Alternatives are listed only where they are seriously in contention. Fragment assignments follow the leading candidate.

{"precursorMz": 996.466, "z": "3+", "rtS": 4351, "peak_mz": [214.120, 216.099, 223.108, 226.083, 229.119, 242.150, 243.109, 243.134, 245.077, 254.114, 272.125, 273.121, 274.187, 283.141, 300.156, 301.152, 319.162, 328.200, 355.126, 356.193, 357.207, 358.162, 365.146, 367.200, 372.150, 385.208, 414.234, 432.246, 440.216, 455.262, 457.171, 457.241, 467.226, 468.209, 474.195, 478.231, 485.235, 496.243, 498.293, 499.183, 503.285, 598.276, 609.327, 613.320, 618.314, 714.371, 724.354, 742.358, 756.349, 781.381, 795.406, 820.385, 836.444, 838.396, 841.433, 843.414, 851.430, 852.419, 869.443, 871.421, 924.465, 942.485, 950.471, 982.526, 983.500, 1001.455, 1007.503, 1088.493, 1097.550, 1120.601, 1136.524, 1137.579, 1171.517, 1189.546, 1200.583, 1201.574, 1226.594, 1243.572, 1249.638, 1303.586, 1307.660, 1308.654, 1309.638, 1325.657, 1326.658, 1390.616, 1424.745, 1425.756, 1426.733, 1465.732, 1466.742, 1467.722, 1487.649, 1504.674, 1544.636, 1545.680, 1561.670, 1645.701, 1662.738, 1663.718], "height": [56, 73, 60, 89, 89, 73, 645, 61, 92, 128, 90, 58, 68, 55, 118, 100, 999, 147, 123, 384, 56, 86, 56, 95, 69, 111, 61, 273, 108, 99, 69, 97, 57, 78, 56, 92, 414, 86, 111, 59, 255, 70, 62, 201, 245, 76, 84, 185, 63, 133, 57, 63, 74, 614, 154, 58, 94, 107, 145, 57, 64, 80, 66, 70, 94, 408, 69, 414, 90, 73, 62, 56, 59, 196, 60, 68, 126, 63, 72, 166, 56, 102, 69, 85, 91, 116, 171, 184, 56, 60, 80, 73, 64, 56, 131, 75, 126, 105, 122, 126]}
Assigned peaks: 319.162 -> y3 +N[Deamidated]GK | 432.246 -> y4 +L | 503.285 -> y5 +A | 618.314 -> y6 +D | 781.381 -> y7 +Y | 838.396 -> y8 +G | 1001.455 -> y9 +Y | 1088.493 -> y10 +S | 1189.546 -> y11 +T | 1303.586 -> y12 +N | 1390.616 -> y13 +S | 1504.674 -> y14 +N | 1561.670 -> y15 +G | 1662.738 -> y16 +T | 243.109 -> b3 +NAG | 356.193 -> b4 +L | 485.235 -> b5 +E | 756.349 -> b8 +PSS | 869.443 -> b9 +I | 982.526 -> b10 +I | 1097.550 -> b11 +D | 1226.594 -> b12 +E | 1325.657 -> b13 +V | 1426.733 -> b14 +T | 301.152 -> y3-H2O | 414.234 -> y4-H2O | 820.385 -> y8-H2O | 1171.517 -> y11-H2O | 1487.649 -> y14-NH3 | 1544.636 -> y15-NH3 | 1645.701 -> y16-NH3 | 1243.572 -> y24-NH3 2+ | 226.083 -> b3-NH3 | 467.226 -> b5-H2O | 468.209 -> b5-NH3 | 851.430 -> b9-H2O | 852.419 -> b9-NH3 | 1307.660 -> b13-H2O | 1308.654 -> b13-NH3 | 1465.732 -> b15-H2O | 328.200 -> a4 | 457.241 -> a5 | 216.099 -> NT internal | 229.119 -> ID internal | 242.150 -> AGL internal | 243.134 -> LE internal | 245.077 -> DE internal | 254.114 -> PSS-H2O internal | 272.125 -> PSS internal | 273.121 -> TGN internal | 300.156 -> GLE internal | 358.162 -> IDE internal | 385.208 -> PSSI internal | 498.293 -> PSSII internal | 499.183 -> YGYD internal | 613.320 -> PSSIID internal | 1326.658 -> b13 M+1 | 1466.742 -> b15-H2O M+1
Match: NAGLEPSSIIDEVTGNSNTSYGYDALN[Deamidated]GK
Probability correct: 95%
Not ruled out: none
Modifications: deamidation on N27
Calculated mass: 2986.3680 Da
Explained intensity: 73%
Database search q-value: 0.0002
Precursor neutral mass: 2986.376 Da
Stretches of unproven order: N1-G3, P6-S8, N27-K29

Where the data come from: Protein digestion was performed with trypsin. Fragmentation by HCD.